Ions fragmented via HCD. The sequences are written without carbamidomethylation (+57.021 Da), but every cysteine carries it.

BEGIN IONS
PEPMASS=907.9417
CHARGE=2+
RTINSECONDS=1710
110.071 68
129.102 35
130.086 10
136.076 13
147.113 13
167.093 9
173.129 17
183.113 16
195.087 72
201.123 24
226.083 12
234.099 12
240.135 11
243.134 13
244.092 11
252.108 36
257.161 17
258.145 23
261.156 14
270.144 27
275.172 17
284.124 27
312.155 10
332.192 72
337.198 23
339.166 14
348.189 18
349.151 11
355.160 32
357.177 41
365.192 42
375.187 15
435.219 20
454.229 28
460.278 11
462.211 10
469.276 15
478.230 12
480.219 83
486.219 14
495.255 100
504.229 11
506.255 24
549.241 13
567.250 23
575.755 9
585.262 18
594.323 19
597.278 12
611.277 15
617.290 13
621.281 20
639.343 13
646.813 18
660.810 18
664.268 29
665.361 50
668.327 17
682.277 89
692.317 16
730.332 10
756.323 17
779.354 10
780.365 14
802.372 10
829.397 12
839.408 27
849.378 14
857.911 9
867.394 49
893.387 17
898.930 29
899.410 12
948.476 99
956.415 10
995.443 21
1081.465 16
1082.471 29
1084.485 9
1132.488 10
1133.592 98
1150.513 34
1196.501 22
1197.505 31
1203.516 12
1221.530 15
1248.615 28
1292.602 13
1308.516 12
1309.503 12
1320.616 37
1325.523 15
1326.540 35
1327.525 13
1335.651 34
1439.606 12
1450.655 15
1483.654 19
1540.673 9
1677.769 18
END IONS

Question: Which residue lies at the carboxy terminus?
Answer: K, that is, lysine.

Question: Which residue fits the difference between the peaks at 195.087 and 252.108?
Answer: gap=57.021; residue=glycine (G); residue mass=57.021

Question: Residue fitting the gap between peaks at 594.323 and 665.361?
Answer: Taking the difference yields 71.038, in agreement with alanine (A), residue mass 71.037.

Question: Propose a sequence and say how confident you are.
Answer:
1) HGGLDSN[Deamidated]GKPADAVYGQK | very high, 99%

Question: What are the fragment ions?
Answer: 147.113 (y1) | 275.172 (y2) | 332.192 (y3) | 495.255 (y4) | 594.323 (y5) | 665.361 (y6) | 948.476 (y9) | 1133.592 (y11) | 1248.615 (y12) | 1335.651 (y13) | 668.327 (y13 2+) | 839.408 (y17 2+) | 195.087 (b2) | 252.108 (b3) | 365.192 (b4) | 480.219 (b5) | 567.250 (b6) | 682.277 (b7) | 867.394 (b9) | 1150.513 (b12) | 575.755 (b12 2+) | 611.277 (b13 2+) | 1320.616 (b14) | 660.810 (b14 2+) | 129.102 (y1-H2O) | 130.086 (y1-NH3) | 257.161 (y2-H2O) | 258.145 (y2-NH3) | 478.230 (y4-NH3) | 234.099 (b3-H2O) | 462.211 (b5-H2O) | 549.241 (b6-H2O) | 664.268 (b7-H2O) | 849.378 (b9-H2O) | 1132.488 (b12-H2O) | 167.093 (a2) | 337.198 (a4) | 898.930 (precursor-H2O 2+) | 284.124 (internal-PAD) | 349.151 (internal-YGQ) | 355.160 (internal-PADA) | 357.177 (internal-ADAV) | 454.229 (internal-PADAV) | 617.290 (internal-PADAVY) | 110.071 (H immonium) | 136.076 (Y immonium)

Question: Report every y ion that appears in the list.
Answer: y1, y2, y3, y4, y5, y6, y9, y11, y12, y13 and y17.